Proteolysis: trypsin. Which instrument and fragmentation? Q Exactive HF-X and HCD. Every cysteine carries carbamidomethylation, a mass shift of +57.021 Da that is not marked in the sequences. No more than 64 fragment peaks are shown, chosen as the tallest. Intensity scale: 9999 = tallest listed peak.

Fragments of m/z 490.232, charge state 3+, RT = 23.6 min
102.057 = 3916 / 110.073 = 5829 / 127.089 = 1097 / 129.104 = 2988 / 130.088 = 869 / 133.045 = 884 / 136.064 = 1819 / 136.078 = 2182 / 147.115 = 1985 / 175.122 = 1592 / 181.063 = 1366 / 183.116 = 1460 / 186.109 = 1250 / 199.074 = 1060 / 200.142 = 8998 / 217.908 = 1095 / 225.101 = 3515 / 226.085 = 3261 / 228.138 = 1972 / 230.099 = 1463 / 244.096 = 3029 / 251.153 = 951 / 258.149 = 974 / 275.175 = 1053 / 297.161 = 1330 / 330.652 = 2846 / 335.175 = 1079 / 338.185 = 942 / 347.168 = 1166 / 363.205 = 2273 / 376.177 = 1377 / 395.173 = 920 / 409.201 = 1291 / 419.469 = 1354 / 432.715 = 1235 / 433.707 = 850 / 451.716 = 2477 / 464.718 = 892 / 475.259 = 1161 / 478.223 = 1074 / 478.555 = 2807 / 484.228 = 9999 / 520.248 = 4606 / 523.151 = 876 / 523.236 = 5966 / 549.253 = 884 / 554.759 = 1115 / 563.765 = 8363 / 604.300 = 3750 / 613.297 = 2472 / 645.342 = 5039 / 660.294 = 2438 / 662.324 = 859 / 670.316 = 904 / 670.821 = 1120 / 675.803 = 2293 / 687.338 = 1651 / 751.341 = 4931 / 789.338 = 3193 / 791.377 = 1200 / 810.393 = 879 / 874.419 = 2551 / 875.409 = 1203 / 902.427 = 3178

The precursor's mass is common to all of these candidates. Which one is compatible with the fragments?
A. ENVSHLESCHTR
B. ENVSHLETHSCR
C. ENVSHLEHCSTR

The answer is C, ENVSHLEHCSTR.

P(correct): 0.99
Assigned peaks:
ion	m/z
a1	102.057
immonium H	110.073
immonium C(cam)	133.045
y1	175.122
SH internal	225.101
b2-H2O	226.085
b2	244.096
HL internal	251.153
y5++	330.652
SHL internal	338.185
y3	363.205
y9+++	376.177
y6++	395.173
y10+++	409.201
y7++	451.716
b8-H2O++	464.718
precursor-H2O+++	484.228
y8++	520.248
y4	523.236
b5-H2O	549.253
y9-H2O++	554.759
y9++	563.765
y10-H2O++	604.300
y10++	613.297
y5	660.294
b6-H2O	662.324
y11++	670.316
y11++ M+1	670.821
y6	789.338
b7-H2O	791.377
y7	902.427